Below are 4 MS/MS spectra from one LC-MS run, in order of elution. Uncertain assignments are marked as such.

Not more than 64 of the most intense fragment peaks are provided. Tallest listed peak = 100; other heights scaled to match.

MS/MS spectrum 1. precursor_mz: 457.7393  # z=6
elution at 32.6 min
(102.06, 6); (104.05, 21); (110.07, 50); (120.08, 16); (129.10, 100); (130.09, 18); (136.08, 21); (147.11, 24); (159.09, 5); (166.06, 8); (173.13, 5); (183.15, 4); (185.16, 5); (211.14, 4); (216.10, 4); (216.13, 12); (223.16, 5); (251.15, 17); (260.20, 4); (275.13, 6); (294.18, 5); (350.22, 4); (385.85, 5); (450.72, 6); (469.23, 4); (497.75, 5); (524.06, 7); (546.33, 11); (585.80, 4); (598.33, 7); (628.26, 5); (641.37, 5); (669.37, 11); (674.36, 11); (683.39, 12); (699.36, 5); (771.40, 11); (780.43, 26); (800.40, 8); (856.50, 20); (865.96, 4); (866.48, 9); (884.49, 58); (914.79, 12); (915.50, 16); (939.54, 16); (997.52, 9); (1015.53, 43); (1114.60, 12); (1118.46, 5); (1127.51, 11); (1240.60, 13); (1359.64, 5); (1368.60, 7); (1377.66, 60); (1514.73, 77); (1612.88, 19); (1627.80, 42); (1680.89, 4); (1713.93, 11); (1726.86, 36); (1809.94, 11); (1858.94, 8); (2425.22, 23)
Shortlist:
- SKTSNRPLMVIHHLDECPHSQALK (0.99)
Fragment annotation:
- 147.11: y1
- 260.20: y2
- 546.33: y5
- 683.39: y6
- 780.43: y7
- 1127.51: y10
- 1240.60: y11
- 1377.66: y12
- 1514.73: y13
- 1627.80: y14
- 1726.86: y15
- 2425.22: y21
- 216.13: b2
- 674.36: b6
- 771.40: b7
- 884.49: b8
- 1015.53: b9
- 1114.60: b10
- 1858.94: b16
- 129.10: y1-H2O
- 130.09: y1-NH3
- 497.75: y9-H2O++
- 1359.64: y12-H2O
- 866.48: b8-H2O
- 997.52: b9-H2O
- 856.50: a8
- 183.15: internal PL-CO
- 211.14: internal PL
- 216.10: internal SQ
- 223.16: internal IH-CO
- 251.15: internal IH
- 275.13: internal HH
- 350.22: internal VIH
- 102.06: imm E
- 104.05: imm M
- 110.07: imm H

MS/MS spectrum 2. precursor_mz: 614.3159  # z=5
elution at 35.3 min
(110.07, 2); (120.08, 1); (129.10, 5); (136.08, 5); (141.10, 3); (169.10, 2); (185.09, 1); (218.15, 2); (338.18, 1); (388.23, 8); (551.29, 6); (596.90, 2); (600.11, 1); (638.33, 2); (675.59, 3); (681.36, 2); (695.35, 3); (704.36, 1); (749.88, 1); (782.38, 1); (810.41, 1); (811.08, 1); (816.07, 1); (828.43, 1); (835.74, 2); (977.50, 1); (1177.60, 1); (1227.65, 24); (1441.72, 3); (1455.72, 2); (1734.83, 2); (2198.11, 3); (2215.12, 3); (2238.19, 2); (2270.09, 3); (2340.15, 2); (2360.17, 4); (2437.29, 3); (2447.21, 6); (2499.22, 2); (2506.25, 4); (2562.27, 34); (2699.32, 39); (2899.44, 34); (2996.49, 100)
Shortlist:
- APSIHGGSGGR[Methyl]GVSVSSTRFVTSSSGSYGGVR (0.20)
- APSIHGGSGGRGVSVSSTR[Methyl]FVTSSSGSYGGVR (0.10)
Localization is not certain.
Fragment annotation (first sequence):
- 388.23: y4
- 551.29: y5
- 638.33: y6
- 695.35: y7
- 782.38: y8
- 1734.83: y17
- 835.74: y26+++
- 2562.27: y27
- 2699.32: y28
- 2899.44: y30
- 2996.49: y31
- 600.11: y31^5
- 169.10: b2
- 1441.72: y14-H2O
- 2499.22: b27-H2O
- 141.10: a2
- 185.09: internal PS
- 338.18: internal SIH
- 110.07: imm H
- 120.08: imm F
- 136.08: imm Y

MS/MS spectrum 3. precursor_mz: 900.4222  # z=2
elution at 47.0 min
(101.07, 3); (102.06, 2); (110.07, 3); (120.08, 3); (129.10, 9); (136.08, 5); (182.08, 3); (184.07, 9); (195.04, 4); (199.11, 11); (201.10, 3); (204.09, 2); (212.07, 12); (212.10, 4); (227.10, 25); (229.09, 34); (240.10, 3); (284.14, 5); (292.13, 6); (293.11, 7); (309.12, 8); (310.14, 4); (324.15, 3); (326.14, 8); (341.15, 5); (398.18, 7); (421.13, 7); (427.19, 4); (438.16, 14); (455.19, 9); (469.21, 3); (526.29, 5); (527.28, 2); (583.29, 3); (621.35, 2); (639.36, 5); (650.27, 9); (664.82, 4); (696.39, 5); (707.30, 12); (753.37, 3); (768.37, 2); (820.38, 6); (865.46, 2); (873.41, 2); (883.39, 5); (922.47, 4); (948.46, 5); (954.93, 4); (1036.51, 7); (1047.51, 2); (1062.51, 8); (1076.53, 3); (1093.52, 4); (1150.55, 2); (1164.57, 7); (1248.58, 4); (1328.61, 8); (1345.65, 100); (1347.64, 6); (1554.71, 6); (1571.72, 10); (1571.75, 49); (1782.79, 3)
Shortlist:
- NNPEPWNKLGPNEQY (0.99)
Fragment annotation:
- 182.08: y1
- 310.14: y2
- 650.27: y5
- 707.30: y6
- 820.38: y7
- 948.46: y8
- 1062.51: y9
- 1248.58: y10
- 1345.65: y11
- 1571.75: y13
- 229.09: b2
- 326.14: b3
- 455.19: b4
- 1150.55: b10
- 292.13: y2-H2O
- 293.11: y2-NH3
- 1328.61: y11-NH3
- 664.82: y11-NH3++
- 1554.71: y13-NH3
- 212.07: b2-NH3
- 309.12: b3-NH3
- 438.16: b4-NH3
- 1076.53: b9-NH3
- 201.10: a2
- 427.19: a4
- 199.11: internal PE-CO
- 212.10: internal NP
- 227.10: internal PE
- 284.14: internal PW
- 324.15: internal PEP
- 341.15: internal NPE
- 469.21: internal PNEQ
- 101.07: imm Q
- 102.06: imm E
- 136.08: imm Y

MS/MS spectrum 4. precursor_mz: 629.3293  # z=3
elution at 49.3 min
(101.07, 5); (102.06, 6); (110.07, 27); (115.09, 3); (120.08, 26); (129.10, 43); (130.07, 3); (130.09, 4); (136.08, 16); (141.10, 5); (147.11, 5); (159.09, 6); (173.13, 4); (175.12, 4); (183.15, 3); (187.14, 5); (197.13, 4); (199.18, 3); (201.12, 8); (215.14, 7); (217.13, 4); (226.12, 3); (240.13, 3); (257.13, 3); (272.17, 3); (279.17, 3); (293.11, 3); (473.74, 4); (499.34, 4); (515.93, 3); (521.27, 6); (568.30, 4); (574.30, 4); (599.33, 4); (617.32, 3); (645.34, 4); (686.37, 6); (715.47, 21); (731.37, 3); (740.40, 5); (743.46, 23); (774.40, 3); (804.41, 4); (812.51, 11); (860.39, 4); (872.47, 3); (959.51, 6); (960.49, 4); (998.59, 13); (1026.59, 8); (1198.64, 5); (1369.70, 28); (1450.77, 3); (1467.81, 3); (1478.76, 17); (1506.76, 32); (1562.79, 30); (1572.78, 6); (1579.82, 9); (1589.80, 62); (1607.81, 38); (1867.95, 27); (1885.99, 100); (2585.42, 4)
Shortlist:
- IRTKPFPWGDGNHTLF (0.75)
Fragment annotation:
- 279.17: y2
- 860.39: y8
- 499.34: b4
- 743.46: b6
- 1026.59: b8
- 1198.64: b10
- 1369.70: b12
- 1506.76: b13
- 1607.81: b14
- 804.41: b14++
- 1589.80: b14-H2O
- 998.59: a8
- 1478.76: a13
- 1579.82: a14
- 110.07: imm H
- 120.08: imm F
- 159.09: imm W

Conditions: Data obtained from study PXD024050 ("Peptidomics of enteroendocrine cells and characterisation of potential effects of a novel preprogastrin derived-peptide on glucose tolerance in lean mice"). The sample is from Mus musculus. Peptidomics of mouse enteroendocrine cells (FACS-purified NeuroD1/YFP-positive cells), gastrointestinal tissue and primary intestinal culture supernatants to identify novel gut-derived peptides. Designs include regional comparison along the gut, basal versus forskolin/IBMX/glucose-stimulated secretion, and lean versus high fat diet-fed mice. Selected candidate peptides were then tested in vivo for effects on glucose tolerance. Enzyme used for proteolysis: trypsin. The instrument was Q Exactive.